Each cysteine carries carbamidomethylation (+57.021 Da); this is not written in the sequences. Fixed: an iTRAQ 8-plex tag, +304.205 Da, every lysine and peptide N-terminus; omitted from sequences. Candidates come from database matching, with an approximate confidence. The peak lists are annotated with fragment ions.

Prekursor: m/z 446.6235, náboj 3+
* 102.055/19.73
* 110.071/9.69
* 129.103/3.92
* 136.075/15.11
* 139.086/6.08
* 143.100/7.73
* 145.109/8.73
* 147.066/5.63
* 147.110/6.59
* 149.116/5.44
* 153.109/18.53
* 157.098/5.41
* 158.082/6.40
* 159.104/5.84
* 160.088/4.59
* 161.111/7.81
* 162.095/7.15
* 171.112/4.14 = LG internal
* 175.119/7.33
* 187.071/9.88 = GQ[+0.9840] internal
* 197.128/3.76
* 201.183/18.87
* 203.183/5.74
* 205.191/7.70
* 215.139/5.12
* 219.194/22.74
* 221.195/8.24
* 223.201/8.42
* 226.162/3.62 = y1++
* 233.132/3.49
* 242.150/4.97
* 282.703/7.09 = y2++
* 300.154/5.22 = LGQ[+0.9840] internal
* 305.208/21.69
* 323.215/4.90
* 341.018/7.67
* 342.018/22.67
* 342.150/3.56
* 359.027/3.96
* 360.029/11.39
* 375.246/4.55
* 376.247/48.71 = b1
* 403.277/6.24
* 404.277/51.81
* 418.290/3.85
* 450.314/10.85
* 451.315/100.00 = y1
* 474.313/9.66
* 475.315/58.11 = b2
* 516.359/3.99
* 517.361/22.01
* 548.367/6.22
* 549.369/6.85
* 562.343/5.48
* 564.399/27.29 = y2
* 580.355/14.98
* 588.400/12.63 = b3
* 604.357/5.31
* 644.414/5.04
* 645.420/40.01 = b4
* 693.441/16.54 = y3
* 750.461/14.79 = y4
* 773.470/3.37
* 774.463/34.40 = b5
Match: AVLGQ[+0.9840]LK
Estimated probability: 0.99
Molecular formula: C47[13C]14H108N14[15N]2O16 | Calculated mass: 1336.8540 Da | Explained intensity: 45% | Cleavages seen: 6 of 6 | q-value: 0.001 | Precursor neutral mass: 1336.849 Da | Order not fixed by the main ion series: none

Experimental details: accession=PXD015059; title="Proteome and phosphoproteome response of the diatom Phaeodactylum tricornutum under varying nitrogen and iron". Sample: Phaeodactylum tricornutum. Recorded for this sample: material: cells. The sample was digested using trypsin. Analysis was carried out on LTQ Orbitrap Velos.